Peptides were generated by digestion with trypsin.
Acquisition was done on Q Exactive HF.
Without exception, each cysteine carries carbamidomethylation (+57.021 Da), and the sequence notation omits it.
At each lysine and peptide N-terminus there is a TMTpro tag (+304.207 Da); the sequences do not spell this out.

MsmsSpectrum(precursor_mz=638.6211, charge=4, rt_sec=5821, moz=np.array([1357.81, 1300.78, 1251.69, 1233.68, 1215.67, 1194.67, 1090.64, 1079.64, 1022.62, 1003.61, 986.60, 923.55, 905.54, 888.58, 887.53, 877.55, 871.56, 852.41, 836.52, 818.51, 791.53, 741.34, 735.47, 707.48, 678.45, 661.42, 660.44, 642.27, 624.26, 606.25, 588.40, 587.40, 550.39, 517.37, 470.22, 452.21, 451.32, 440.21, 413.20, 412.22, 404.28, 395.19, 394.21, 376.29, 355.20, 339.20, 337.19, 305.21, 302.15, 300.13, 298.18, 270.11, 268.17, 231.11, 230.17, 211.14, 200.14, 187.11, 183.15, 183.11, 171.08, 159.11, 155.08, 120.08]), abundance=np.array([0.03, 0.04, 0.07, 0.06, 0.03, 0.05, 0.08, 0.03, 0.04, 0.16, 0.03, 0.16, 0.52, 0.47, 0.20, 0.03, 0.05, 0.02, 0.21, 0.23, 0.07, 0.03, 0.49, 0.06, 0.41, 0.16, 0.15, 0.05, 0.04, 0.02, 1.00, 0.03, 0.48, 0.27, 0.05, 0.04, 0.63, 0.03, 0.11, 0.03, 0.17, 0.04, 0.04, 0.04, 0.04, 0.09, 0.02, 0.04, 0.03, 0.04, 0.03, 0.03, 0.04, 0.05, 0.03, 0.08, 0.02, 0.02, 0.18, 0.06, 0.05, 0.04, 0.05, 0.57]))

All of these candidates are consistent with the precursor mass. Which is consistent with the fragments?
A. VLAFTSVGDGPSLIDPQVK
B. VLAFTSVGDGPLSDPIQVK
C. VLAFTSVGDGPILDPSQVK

Best fit: B

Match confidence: firm, 99%
Fragment annotation:
ion	m/z
y1 +K	451.32
y2 +V	550.39
y3 +Q	678.45
y4 +I	791.53
y5 +P	888.58
y6 +D	1003.61
y7 +S	1090.64
y9 +PL	1300.78
y10 +G	1357.81
b1 +V	404.28
b2 +L	517.37
b3 +A	588.40
b4 +F	735.47
b5 +T	836.52
b6 +S	923.55
b7 +V	1022.62
b8 +G	1079.64
b9 +D	1194.67
b10 +G	1251.69
y3-H2O	660.44
y3-NH3	661.42
y5-NH3	871.56
b5-H2O	818.51
b6-H2O	905.54
b10-H2O	1233.68
a1	376.29
a4	707.48
int(GP)	155.08
int(SV-CO)	159.11
int(PL-CO)	183.15
int(SV)	187.11
int(PL)	211.14
int(GPL)	268.17
int(DGP)	270.11
int(PLS)	298.18
int(PIQ)	339.20
int(GPLS)	355.20
int(PLSD)	413.20
imm(F)	120.08
whole tag	305.21